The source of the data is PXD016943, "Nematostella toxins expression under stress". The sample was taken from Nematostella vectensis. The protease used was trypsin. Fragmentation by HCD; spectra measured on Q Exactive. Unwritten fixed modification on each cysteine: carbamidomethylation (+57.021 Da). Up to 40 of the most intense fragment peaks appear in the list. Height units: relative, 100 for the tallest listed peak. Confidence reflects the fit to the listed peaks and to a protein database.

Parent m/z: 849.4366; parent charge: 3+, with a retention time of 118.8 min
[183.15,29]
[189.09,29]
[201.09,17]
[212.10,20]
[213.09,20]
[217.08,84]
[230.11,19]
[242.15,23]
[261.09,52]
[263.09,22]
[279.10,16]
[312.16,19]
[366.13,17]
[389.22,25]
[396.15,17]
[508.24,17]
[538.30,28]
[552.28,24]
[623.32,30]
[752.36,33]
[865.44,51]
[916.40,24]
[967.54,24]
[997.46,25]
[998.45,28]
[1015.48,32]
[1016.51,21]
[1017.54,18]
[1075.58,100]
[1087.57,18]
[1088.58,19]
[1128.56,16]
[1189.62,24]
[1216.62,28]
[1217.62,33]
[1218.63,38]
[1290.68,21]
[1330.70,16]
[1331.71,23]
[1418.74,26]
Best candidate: QTGGSLEDQVIQTNPILEAYGNAK
Confidence in the match: 0.99
Competing matches: none
Modifications: none
Elemental formula: C109H176N30O40
Calculated mass: 2545.2660 Da
Precursor error: +8.6 ppm
Bond coverage: 12 of 23
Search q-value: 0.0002
Precursor neutral mass: 2545.288 Da
Order not fixed by the main ion series: Q1-T2, G3-Q9, P15-I16, G21-K24
Assigned peaks: int EA at 201.09; b2-H2O at 212.10; b2-NH3 at 213.09; b2 at 230.11; int IQ at 242.15; y4 at 389.22; y10++ at 538.30; y5 at 552.28; y6 at 623.32; y7 at 752.36; y8 at 865.44; b9 at 916.40; b10-H2O at 997.46; b10-NH3 at 998.45; b10 at 1015.48; y10 at 1075.58; b11 at 1128.56; y11 at 1189.62; y12 at 1290.68; y13 at 1418.74